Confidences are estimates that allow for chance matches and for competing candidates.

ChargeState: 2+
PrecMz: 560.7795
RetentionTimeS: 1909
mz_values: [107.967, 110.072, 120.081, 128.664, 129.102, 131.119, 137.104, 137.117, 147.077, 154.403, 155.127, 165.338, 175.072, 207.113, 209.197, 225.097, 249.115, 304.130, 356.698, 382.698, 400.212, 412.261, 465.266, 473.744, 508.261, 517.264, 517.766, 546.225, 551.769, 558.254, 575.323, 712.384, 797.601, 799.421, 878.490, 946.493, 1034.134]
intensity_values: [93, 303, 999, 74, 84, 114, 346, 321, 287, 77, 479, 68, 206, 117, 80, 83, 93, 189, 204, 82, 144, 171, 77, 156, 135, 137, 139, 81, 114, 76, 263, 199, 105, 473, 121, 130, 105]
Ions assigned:
155.127  y(1) +K[Label:13C(6)15N(2)]
412.261  y(4) +SGL
575.323  y(5) +Y
712.384  y(6) +H
356.698  y(6)²⁺
799.421  y(7) +S
400.212  y(7)²⁺
946.493  y(8) +F
473.744  y(8)²⁺
517.264  y(9)²⁺ +S
175.072  b(2) +SS
546.225  b(5) +FSH
137.117  y(1)-H2O
508.261  y(9)-H2O²⁺
304.130  b(3)-H2O
147.077  a(2)
551.769  prec-H2O²⁺
225.097  int. SH
110.072  imm H
120.081  imm F
517.766  y(9)²⁺ M+1
Call: SSFSHYSGLK[Label:13C(6)15N(2)], probability 99%
Elemental formula: C44[13C]6H73N11[15N]2O16; Calculated mass: 1119.5440 Da; Precursor mass error: +0.4 ppm; Backbone bonds with an ion: 7 of 9; From protein: SERPINE1 mRNA-binding protein 1 (SERBP1, Q8NC51); Protein positions: 202-211; Taxon: Homo sapiens; Precursor neutral mass: 1119.544 Da; Order not shown by the fragments: S7-L9

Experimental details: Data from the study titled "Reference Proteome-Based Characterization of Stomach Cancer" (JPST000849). Sample organism: Homo sapiens. Sample conditions: strain: SNU-1; material: cells; health: stomach cancer; fraction: fraction 7. Proteins were digested with trypsin. Spectra from Q Exactive, fragmentation method HCD.